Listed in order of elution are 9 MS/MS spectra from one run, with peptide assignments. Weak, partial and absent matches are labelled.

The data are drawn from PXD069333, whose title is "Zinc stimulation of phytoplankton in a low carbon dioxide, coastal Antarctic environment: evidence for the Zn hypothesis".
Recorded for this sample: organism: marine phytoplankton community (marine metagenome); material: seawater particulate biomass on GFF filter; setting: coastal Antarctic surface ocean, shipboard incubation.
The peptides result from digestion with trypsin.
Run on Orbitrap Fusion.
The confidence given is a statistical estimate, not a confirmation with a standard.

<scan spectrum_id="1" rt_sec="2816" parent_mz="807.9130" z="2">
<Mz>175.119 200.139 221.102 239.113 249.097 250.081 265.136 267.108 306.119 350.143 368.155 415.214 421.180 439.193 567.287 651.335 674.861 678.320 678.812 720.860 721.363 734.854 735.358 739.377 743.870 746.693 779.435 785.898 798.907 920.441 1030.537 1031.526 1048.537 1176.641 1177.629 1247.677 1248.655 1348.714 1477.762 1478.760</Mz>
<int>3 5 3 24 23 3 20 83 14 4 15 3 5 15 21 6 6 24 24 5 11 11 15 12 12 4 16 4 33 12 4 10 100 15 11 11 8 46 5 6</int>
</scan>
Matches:
1. HETAKPGDNVGLNIK with a sodium ion in place of a proton (+21.982 Da) (unlocalised), 90%
Annotation:
  1048.537 y10
  267.108 b2
  1348.714 y13
  798.907 precursor-H2O++
  678.320 b13++
  239.113 a2
  249.097 b2-H2O
  567.287 b5
  368.155 b3
  735.358 b14++ 13C
  439.193 b4
  1176.641 y11
  739.377 y14++
  1247.677 y12
  721.363 b7
  734.854 b14++
  1031.526 y10-NH3
  1478.760 y14 13C
  674.861 y13++
  1477.762 y14
  200.139 internal AK
  421.180 b4-H2O
  1030.537 y10-H2O
  350.143 b3-H2O

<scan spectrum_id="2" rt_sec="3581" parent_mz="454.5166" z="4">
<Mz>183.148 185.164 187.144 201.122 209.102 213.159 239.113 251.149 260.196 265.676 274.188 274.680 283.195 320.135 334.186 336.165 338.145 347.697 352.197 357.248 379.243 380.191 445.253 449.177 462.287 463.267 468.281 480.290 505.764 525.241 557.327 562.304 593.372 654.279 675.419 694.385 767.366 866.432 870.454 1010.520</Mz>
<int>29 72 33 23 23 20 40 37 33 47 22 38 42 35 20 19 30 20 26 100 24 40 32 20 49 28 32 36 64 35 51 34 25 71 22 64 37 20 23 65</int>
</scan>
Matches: not identified

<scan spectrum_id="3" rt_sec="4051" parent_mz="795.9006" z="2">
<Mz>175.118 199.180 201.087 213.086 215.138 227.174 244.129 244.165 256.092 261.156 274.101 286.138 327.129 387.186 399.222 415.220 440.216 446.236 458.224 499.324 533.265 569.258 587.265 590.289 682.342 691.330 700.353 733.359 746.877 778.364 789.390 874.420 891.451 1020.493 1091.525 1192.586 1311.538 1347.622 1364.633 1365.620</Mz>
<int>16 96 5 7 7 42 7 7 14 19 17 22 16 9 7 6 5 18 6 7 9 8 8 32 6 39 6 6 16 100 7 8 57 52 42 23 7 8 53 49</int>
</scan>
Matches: unassigned

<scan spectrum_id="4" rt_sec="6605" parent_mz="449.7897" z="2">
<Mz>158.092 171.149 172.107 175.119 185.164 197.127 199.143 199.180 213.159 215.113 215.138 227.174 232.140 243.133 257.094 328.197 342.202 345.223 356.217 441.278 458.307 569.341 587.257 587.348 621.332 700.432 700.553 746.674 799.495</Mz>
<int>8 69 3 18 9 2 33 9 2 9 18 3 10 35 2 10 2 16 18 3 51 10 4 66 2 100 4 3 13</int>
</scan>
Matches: none found

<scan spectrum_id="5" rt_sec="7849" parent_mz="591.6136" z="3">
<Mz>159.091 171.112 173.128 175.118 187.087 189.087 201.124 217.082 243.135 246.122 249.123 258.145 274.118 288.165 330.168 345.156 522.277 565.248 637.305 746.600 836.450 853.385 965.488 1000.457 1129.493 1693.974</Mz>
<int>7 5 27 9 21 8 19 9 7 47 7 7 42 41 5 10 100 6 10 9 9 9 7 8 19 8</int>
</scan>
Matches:
1. SWAVSIEFTDDPHP(+15.99)R, 70%
2. another sequence or form, 30%
Annotation:
  522.277 y4
  246.122 a2
  274.118 b2
  288.165 y2
  173.128 internal SI-CO
  201.124 internal SI
  1129.493 y9
  345.156 b3
  637.305 y5
  175.118 y1
  853.385 y7
  217.082 internal TD
  1000.457 y8
  189.087 internal TD-CO
  249.123 internal FT
  159.091 Imm-W
  258.145 internal AVS
  243.135 internal IE
  565.248 y9++
  171.112 internal AV
  330.168 internal SIE

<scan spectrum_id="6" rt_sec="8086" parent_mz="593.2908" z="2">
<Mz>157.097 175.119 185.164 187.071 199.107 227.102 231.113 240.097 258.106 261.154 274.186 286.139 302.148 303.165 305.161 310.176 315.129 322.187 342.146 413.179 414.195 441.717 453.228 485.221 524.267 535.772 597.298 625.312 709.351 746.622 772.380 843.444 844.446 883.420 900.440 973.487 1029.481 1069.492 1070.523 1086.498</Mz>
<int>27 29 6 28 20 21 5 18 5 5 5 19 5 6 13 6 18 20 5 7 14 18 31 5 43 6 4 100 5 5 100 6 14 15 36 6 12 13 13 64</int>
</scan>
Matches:
1. VADQFTAMFR, 75%
2. another sequence or form, 25%
Annotation:
  772.380 y6
  625.312 y5
  1086.498 y9
  524.267 y4
  900.440 y7
  453.228 y3
  175.119 y1
  187.071 internal AD
  322.187 y2
  286.139 b3
  315.129 internal ADQ
  441.717 y7-H2O++
  883.420 y7-NH3
  414.195 b4
  305.161 y2-NH3

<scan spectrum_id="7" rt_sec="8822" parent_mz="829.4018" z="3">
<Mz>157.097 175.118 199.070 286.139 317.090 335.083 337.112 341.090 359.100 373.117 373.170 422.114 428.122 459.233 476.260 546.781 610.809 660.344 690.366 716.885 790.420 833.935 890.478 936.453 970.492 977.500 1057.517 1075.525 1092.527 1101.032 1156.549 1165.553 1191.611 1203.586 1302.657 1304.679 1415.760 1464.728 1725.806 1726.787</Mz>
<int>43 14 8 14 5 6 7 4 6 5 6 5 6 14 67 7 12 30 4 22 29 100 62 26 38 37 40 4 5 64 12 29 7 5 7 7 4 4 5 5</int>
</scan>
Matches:
1. GVESC(+71.04)C(+57.02)LSFIVQRPAYEPGFR, 90%
Annotation:
  833.935 y14++
  476.260 y4
  1101.032 y18++
  890.478 y15++
  157.097 b2
  1057.517 y17++
  970.492 y16++
  660.344 y11++
  790.420 y13++
  1165.553 y19++
  936.453 y8
  716.885 y12++
  459.233 y4-NH3
  175.118 y1
  286.139 b3
  1156.549 b20++
  610.809 y10++
  546.781 y9++
  1302.657 y11-NH3
  335.083 internal C(+71.04)C(+57.02)
  373.170 b4
  1092.527 y18-NH3++
  1203.586 y10-NH3
  422.114 internal SC(+71.04)C(+57.02)
  1075.525 y9-NH3

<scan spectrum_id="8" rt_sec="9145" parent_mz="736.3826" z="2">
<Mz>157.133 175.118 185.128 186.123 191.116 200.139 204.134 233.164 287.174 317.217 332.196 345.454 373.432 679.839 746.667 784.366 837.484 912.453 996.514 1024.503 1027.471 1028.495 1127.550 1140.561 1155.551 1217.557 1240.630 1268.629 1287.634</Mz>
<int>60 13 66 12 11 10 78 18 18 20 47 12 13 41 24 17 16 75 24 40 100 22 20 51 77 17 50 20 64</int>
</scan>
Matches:
1. IAFLDGNTAVMLGK, carrying a sodium ion in place of a proton (+21.982 Da) at an undetermined site, 90%
Annotation:
  204.134 y2
  1155.551 b11
  185.128 b2
  1287.634 y12
  157.133 a2
  1140.561 y11
  1240.630 a12
  332.196 b3
  679.839 y13++
  1024.503 b10
  996.514 a10
  1268.629 b12
  1127.550 a11
  317.217 y3
  186.123 y2-H2O

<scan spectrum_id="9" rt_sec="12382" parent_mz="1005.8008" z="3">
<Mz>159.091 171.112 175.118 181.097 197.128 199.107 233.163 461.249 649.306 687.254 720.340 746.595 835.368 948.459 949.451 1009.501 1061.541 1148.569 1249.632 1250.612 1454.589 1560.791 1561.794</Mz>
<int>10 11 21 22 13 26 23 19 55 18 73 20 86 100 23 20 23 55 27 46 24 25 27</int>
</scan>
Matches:
1. IFC(+57.02)TM(+15.99)GPAC(+57.02)WDVPTITSLIDAGMNTAR with an M+1 precursor, 70%
2. IFC(+57.02)TMGPAC(+57.02)W(+15.99)DVPTITSLIDAGMNTAR with an M+1 precursor, 10%
3. IFC(+57.02)TMGP(+15.99)AC(+57.02)WDVPTITSLIDAGMNTAR with an M+1 precursor, 10%
Same sequence; the site is what is uncertain.
Annotation (first sequence):
  948.459 y9
  835.368 y8
  720.340 y7
  649.306 y6
  1148.569 y11
  1249.632 y12
  1561.794 y15 13C
  199.107 internal PT
  1560.791 y15
  1454.589 b12
  1061.541 y10
  233.163 a2
  181.097 internal PT-H2O
  175.118 y1
  461.249 y4
  197.128 internal VP
  171.112 internal PT-CO
  159.091 Imm-W